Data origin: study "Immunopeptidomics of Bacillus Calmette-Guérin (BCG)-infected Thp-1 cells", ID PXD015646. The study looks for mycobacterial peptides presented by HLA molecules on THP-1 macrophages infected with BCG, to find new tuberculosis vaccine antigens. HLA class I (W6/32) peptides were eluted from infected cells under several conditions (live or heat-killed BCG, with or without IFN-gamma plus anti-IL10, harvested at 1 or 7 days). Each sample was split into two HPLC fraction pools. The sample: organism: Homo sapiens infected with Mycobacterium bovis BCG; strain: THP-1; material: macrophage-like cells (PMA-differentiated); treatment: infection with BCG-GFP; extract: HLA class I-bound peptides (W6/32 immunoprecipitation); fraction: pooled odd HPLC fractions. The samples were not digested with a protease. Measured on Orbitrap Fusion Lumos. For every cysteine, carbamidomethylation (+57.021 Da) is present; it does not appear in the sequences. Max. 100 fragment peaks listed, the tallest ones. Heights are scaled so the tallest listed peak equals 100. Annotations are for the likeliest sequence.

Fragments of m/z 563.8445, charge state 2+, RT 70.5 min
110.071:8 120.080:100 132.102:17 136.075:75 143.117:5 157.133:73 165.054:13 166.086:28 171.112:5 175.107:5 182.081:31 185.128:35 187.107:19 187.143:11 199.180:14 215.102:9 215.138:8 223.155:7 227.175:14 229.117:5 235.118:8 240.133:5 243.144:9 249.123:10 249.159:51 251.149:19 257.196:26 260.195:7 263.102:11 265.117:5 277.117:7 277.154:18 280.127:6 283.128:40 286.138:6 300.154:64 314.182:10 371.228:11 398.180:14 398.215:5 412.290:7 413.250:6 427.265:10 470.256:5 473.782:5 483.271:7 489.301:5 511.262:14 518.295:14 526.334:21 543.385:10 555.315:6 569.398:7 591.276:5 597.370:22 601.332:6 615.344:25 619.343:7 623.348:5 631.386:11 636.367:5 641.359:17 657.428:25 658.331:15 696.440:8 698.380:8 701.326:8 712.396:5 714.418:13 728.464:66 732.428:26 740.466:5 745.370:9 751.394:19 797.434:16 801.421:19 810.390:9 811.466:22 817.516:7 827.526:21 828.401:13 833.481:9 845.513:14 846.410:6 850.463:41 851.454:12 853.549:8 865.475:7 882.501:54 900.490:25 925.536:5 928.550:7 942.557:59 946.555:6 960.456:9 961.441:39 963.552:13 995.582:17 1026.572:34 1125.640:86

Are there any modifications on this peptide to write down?
No, none to report.

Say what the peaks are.
132.102: y1 | 157.133: a2 | 185.128: b2 | 227.175: y2-18 | 286.138: int(DVA) | 300.154: b3 | 314.182: int(ANK) | 412.290: int(KIGI) | 413.250: int(VANK) | 427.265: int(ANKI) | 470.256: b5 | 543.385: y5 | 657.428: y6 | 712.396: b7 | 728.464: y7 | 827.526: y8 | 865.475: b9-17 | 882.501: b9 | 925.536: y9-17 | 942.557: y9 | 995.582: b10

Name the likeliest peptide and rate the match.
ALDVANKIGII - 0.99
Likely co-fragmented peptide: YPHIFSTNF (2+, m/z 563.27): 166.086: y1 | 280.127: y2 | 398.180: b3 | 511.262: b4 | 658.331: b5 | 846.410: b7 | 960.456: b8